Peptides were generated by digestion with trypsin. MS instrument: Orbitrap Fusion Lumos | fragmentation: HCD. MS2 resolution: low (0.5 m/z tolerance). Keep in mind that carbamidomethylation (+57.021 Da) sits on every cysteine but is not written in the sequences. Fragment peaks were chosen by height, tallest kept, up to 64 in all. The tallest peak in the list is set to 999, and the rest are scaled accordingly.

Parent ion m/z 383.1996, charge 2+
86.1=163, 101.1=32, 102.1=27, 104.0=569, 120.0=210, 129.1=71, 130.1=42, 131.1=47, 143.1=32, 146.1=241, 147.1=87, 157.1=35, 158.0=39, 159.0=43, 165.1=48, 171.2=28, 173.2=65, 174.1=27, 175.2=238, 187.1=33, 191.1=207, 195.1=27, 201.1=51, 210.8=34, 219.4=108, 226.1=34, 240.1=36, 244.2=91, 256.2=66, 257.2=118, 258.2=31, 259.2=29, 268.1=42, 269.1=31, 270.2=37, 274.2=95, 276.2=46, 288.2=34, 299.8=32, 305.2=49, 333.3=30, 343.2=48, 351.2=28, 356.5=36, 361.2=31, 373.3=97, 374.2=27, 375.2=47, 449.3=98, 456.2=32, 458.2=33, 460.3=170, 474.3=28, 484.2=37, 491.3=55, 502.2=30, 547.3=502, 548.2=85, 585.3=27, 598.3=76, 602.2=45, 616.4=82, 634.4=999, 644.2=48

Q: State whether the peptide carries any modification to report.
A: Modifications to report: none.

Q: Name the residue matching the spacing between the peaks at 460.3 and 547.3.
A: The gap comes to 87.0. The residue that fits is serine (S), residue mass 87.0.

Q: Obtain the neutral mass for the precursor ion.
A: That works out to 764.385 Da: (m/z − 1.00728) × 2.

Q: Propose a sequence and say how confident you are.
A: {"MSSSVVR": "near certain, 99%"}

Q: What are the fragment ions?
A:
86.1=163 n/a, 101.1=32 n/a, 102.1=27 n/a, 104.0=569 n/a, 120.0=210 n/a, 129.1=71 n/a, 130.1=42 n/a, 131.1=47 n/a, 143.1=32 n/a, 146.1=241 n/a, 147.1=87 n/a, 157.1=35 y1-H2O, 158.0=39 n/a, 159.0=43 n/a, 165.1=48 n/a, 171.2=28 n/a, 173.2=65 n/a, 174.1=27 n/a, 175.2=238 y1, 187.1=33 n/a, 191.1=207 a2, 195.1=27 n/a, 201.1=51 b2-H2O, 210.8=34 n/a, 219.4=108 n/a, 226.1=34 n/a, 240.1=36 n/a, 244.2=91 n/a, 256.2=66 y2-H2O, 257.2=118 y2-NH3, 258.2=31 n/a, 259.2=29 n/a, 268.1=42 n/a, 269.1=31 n/a, 270.2=37 n/a, 274.2=95 y2, 276.2=46 n/a, 288.2=34 b3-H2O, 299.8=32 n/a, 305.2=49 n/a, 333.3=30 n/a, 343.2=48 n/a, 351.2=28 n/a, 356.5=36 n/a, 361.2=31 n/a, 373.3=97 y3, 374.2=27 n/a, 375.2=47 b4-H2O, 449.3=98 n/a, 456.2=32 n/a, 458.2=33 n/a, 460.3=170 y4, 474.3=28 b5-H2O, 484.2=37 n/a, 491.3=55 n/a, 502.2=30 n/a, 547.3=502 y5, 548.2=85 y5+i, 585.3=27 n/a, 598.3=76 n/a, 602.2=45 n/a, 616.4=82 y6-H2O, 634.4=999 y6, 644.2=48 n/a

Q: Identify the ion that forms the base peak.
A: m/z 634.4 = y6; the last 6 residues (SSSVVR), charge 1+.

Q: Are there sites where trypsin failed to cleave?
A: No, none.

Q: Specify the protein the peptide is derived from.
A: A-kinase anchor protein 13 (AKAP13, Q12802, Homo sapiens), residues 2129 to 2135.